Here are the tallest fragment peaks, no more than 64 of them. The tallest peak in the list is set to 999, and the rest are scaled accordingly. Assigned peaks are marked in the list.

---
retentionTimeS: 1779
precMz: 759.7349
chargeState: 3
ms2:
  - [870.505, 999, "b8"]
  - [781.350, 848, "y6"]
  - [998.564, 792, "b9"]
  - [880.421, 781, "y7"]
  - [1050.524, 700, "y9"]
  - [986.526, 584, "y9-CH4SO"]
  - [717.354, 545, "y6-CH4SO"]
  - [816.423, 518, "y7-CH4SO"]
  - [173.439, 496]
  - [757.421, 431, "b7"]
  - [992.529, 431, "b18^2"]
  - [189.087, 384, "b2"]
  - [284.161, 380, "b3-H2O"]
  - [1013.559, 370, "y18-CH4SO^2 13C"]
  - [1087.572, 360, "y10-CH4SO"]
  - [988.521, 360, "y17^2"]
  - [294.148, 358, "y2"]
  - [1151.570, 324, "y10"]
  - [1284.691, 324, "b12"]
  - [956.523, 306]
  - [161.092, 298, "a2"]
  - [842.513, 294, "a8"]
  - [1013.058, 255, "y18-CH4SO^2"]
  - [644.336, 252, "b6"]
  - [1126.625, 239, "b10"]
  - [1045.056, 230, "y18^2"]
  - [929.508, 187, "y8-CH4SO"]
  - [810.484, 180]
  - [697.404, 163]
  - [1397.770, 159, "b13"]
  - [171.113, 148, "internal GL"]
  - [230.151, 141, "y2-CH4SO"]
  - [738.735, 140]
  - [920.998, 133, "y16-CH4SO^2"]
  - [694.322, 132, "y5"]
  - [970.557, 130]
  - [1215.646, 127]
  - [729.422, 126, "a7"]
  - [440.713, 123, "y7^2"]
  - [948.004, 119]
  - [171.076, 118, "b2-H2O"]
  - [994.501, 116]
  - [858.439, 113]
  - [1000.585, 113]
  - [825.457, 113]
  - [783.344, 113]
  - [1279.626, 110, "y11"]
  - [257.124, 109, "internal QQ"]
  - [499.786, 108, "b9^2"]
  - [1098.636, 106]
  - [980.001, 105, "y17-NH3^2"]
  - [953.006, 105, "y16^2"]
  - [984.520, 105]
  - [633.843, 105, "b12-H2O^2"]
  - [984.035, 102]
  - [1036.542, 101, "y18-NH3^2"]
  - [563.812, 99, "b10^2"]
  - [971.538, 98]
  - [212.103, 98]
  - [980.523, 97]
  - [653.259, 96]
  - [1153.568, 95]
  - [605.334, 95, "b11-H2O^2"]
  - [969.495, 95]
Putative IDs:
1. STLADRLIQQTGLVSERDM[Oxidation]K 99%
Chemical formula: C94H165N29O34S
Precursor error: +1.5 ppm
Explained intensity: 81%
Protein match: Elongation factor 4 (lepA, Q182F4)
Organism: Clostridioides difficile
Neutral mass: 2276.183 Da

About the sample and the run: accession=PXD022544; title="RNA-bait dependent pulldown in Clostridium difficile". Origin (species): Clostridioides difficile 630. The sample: strain: 630; material: cell lysate; extract: RNA-bait pull-down eluate (streptavidin beads). The peptides come from proteins digested with trypsin. The peptide ions were fragmented by HCD; the mass spectrometer was Orbitrap Fusion.